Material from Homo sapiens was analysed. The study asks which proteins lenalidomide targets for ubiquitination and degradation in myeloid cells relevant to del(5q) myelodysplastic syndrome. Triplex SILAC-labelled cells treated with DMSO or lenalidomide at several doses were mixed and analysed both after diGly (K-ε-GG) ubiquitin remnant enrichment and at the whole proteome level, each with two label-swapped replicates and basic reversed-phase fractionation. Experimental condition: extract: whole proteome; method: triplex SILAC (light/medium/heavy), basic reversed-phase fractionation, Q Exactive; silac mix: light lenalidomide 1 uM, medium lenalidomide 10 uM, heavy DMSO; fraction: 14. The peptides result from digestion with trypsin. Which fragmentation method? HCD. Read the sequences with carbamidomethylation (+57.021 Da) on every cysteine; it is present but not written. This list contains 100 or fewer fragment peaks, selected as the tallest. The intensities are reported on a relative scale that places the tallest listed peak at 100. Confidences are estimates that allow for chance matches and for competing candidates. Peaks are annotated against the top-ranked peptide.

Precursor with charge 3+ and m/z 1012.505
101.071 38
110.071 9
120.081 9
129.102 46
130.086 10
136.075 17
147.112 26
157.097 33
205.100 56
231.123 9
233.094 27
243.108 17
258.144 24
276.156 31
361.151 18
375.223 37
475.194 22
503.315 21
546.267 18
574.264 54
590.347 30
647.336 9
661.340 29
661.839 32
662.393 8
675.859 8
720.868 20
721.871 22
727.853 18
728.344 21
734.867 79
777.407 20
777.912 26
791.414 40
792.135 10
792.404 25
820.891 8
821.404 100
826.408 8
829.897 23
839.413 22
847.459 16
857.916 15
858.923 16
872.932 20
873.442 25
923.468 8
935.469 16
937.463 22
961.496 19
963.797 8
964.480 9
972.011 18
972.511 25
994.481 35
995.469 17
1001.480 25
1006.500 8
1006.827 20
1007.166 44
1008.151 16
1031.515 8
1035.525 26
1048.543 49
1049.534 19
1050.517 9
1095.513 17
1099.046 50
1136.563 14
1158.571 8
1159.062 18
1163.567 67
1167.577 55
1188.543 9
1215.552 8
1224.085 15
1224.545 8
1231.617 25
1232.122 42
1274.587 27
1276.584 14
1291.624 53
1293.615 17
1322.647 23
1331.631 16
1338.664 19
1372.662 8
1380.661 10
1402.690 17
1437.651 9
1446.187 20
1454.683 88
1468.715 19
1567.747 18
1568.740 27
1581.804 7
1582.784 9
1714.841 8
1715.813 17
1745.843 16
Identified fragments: 147.112 -> y1 +K, 276.156 -> y2 +E, 375.223 -> y3 +V, 503.315 -> y4 +K, 590.347 -> y5 +S, 847.459 -> y7 +WA, 961.496 -> y8 +N, 1048.543 -> y9 +S, 1163.567 -> y10 +D, 1291.624 -> y11 +Q, 1454.683 -> y12 +Y, 727.853 -> y12²⁺, 1567.747 -> y13 +L, 1714.841 -> y14 +F, 857.916 -> y14²⁺, 1050.517 -> y18²⁺, 1099.046 -> y19²⁺ +P, 1167.577 -> y20²⁺ +H, 1231.617 -> y21²⁺ +K, 233.094 -> b2 +TM, 361.151 -> b3 +Q, 475.194 -> b4 +N, 574.264 -> b5 +V, 839.413 -> b7 +KH, 1035.525 -> b9 +PV, 1136.563 -> b10 +T, 661.340 -> b12²⁺ +GQ, 1468.715 -> b13 +F, 734.867 -> b13²⁺, 1581.804 -> b14 +L, 791.414 -> b14²⁺, 872.932 -> b15²⁺ +Y, 994.481 -> b17²⁺ +QD, 1380.661 -> b24²⁺, 129.102 -> y1-H2O, 130.086 -> y1-NH3, 258.144 -> y2-H2O, 1031.515 -> y9-NH3, 1274.587 -> y11-NH3, 1437.651 -> y12-NH3, 1158.571 -> y20-H2O²⁺, 1159.062 -> y20-NH3²⁺, 821.404 -> b7-H2O, 1322.647 -> b23-NH3²⁺, 205.100 -> a2, 546.267 -> a5, 1006.500 -> parent-H2O³⁺, 1006.827 -> parent-NH3³⁺, 243.108 -> QN internal, 101.071 -> immonium Q, 110.071 -> immonium H, 120.081 -> immonium F, 136.075 -> immonium Y, 661.839 -> b12²⁺ iso1, 1007.166 -> parent-NH3³⁺ iso1, 1232.122 -> y21²⁺ iso1, 1568.740 -> y13 iso1
Leading candidate: TMQNVKHPVTGQFLYQDSNWASKVEK 99%
Modifications: none
Elemental formula: C135H207N37O41S
Calculated monoisotopic mass: 3034.4971 Da
Protein match: Transferrin receptor protein 1 (TFRC, P02786)
Location: 509-534
Residues the ladder does not order: T1-M2, G11-Q12, W20-A21